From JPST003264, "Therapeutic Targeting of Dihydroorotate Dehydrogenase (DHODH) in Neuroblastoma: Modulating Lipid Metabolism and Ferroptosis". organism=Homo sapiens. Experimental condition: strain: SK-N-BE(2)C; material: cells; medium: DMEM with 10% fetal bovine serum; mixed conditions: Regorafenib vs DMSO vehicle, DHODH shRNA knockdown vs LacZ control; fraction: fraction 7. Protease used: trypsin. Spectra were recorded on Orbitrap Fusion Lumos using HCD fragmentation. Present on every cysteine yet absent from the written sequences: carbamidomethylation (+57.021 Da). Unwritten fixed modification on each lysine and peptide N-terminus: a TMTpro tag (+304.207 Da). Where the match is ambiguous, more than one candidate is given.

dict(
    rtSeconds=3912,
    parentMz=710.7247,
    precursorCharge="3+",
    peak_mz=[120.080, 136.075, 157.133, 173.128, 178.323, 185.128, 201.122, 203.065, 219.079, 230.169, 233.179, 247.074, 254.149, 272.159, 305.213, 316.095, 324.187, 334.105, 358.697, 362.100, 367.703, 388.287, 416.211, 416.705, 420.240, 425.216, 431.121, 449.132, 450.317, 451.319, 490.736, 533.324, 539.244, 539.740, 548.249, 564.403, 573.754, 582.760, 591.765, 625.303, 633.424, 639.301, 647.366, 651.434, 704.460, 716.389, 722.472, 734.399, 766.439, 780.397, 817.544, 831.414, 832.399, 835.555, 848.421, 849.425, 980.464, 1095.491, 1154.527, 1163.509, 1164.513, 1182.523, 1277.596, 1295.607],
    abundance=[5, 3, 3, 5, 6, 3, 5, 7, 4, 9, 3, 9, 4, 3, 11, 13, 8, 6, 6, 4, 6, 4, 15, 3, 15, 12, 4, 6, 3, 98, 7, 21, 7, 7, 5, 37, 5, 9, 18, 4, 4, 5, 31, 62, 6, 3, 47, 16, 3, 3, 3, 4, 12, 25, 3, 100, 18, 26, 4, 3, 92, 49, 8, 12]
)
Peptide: DLNSDMDSILASLK
Confidence: 0.99
Modifications: only the fixed ones | Mass error: -0.6 ppm | Explained intensity: 82% | Measured neutral mass: 2129.152 Da | Order not shown by the fragments: none
Fragment ions: internal LA-CO at 157.13; internal SI-CO at 173.13; internal LA at 185.13; internal SI at 201.12; internal SD at 203.07; internal DM-CO at 219.08; internal DM at 247.07; internal LAS-H2O at 254.15; internal LAS at 272.16; tag ion at 305.21; internal SDM-H2O at 316.10; internal SDM at 334.11; internal DMD at 362.10; b1 at 420.24; internal SDMD at 449.13; y1 at 451.32; b2 at 533.32; y2 at 564.40; y3-H2O at 633.42; b3 at 647.37; y3 at 651.43; y4-H2O at 704.46; b4-H2O at 716.39; y4 at 722.47; b4 at 734.40; y5-H2O at 817.54; b5-H2O at 831.41; b5-NH3 at 832.40; y5 at 835.56; b5 at 849.43; b6 at 980.46; b7 at 1095.49; a8 at 1154.53; b8-H2O at 1164.51; b8 at 1182.52; b9-H2O at 1277.60; b9 at 1295.61